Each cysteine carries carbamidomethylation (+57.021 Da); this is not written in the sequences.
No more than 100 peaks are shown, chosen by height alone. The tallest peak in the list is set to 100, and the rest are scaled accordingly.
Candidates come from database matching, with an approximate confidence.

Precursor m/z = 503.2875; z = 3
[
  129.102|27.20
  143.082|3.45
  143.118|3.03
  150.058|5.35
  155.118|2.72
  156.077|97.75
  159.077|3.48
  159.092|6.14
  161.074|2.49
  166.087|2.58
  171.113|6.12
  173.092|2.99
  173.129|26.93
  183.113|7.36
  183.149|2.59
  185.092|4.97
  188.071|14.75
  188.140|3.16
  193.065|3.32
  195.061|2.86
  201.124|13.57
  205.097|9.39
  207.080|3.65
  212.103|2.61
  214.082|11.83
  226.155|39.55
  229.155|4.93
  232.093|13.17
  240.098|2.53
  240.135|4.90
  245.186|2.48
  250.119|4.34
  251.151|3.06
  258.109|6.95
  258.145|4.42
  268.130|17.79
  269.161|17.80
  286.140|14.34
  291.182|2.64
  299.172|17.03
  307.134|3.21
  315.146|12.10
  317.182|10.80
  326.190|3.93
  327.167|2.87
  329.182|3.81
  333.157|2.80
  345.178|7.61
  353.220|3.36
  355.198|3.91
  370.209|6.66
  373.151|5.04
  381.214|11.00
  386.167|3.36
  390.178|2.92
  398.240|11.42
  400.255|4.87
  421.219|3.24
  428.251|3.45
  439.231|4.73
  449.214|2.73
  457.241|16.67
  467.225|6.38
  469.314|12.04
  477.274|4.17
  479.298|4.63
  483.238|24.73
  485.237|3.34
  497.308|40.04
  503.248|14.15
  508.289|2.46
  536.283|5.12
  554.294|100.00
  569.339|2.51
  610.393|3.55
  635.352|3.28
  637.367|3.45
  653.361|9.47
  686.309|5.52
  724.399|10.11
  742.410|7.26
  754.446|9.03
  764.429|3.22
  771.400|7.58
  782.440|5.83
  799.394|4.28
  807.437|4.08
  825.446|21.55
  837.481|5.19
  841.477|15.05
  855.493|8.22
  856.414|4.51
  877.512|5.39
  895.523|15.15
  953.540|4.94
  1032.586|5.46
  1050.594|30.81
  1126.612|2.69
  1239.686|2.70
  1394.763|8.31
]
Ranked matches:
* ISSGLPKTAVPSTIH - very high, 98%
Modified residues: none
Monoisotopic mass: 1506.8406 Da
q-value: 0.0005
Measured neutral mass: 1506.841 Da
Termini: one end was not made by the enzyme
Residues the ladder does not order: S3-G4
Ions assigned:
156.077,y1
269.161,y2
370.209,y3
457.241,y4
554.294,y5
653.361,y6
724.399,y7
825.446,y8
953.540,y9
477.274,y9++
1050.594,y10
1394.763,y14
201.124,b2
345.178,b4
855.493,b9
428.251,b9++
1239.686,b13
251.151,y2-H2O
439.231,y4-H2O
536.283,y5-H2O
635.352,y6-H2O
807.437,y8-H2O
1032.586,y10-H2O
183.113,b2-H2O
327.167,b4-H2O
837.481,b9-H2O
173.129,a2
317.182,a4
143.118,int GL-CO
171.113,int GL
173.092,int TA
185.092,int PS
214.082,int SSG-H2O
226.155,int PK
232.093,int SSG
240.135,int SGL-H2O
258.145,int SGL
268.130,int PST-H2O
286.140,int PST
355.198,int SGLP
398.240,int PKTA
400.255,int KTAV
497.308,int PKTAV

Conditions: Sample: Caenorhabditis elegans. Conditions of this sample: strain: syp-4::ha(ie29); gfp::cosa-1(meIs8); genotype: HA-tagged SYP-4, GFP-tagged COSA-1; material: meiotic nuclei from germline; time: young adult (48 hours after L1); medium: peptone-enriched nematode growth medium with E. coli OP50; treatment: bait: anti-HA antibody (SYP-4::HA); extract: anti-HA immunoprecipitation, in-gel digestion. Digestion was done with chymotrypsin.